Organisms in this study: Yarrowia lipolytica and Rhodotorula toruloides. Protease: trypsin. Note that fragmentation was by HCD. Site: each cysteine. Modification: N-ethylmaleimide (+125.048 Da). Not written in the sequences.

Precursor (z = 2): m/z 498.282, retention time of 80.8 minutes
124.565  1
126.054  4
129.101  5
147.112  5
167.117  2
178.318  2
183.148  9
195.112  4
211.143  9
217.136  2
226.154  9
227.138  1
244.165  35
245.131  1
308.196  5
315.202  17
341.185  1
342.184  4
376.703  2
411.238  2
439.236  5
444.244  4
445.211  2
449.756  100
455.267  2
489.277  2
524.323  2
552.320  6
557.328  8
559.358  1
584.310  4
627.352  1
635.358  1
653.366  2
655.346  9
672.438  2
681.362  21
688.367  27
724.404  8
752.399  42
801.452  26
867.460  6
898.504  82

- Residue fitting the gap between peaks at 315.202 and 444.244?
  The residue mass of glutamate (E) is 129.043, which matches the gap of 129.042.

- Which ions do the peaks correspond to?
  y1 +K at 147.112 | y2 +P at 244.165 | y3 +A at 315.202 | y4 +E at 444.244 | y5 +L at 557.328 | y6 +M at 688.367 | y7 +L at 801.452 | y8 +P at 898.504 | y8(2+) at 449.756 | b2 +PP at 195.112 | b3 +L at 308.196 | b4 +M at 439.236 | b5 +L at 552.320 | b6 +E at 681.362 | b7 +A at 752.399 | y1-H2O at 129.101 | y2-H2O at 226.154 | y2-NH3 at 227.138 | a2 at 167.117 | a4 at 411.238 | a5 at 524.323 | a6 at 653.366 | a7 at 724.404 | p-H2O(2+) at 489.277 | internal-PL-CO at 183.148 | internal-PL at 211.143 | internal-LM-CO at 217.136 | internal-LM at 245.131 | internal-PLM at 342.184 | internal-MLEA at 445.211 | internal-PLML at 455.267 | internal-PLMLE at 584.310 | internal-PLMLEA at 655.346

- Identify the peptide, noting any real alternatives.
  PPLMLEAPK - 99%

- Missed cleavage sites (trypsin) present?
  None present.

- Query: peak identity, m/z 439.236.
  m/z 439.236 represents b4, namely the first 4 residues (PPLM), charge 1+.

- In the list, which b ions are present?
  b2, b3, b4, b5, b6 and b7.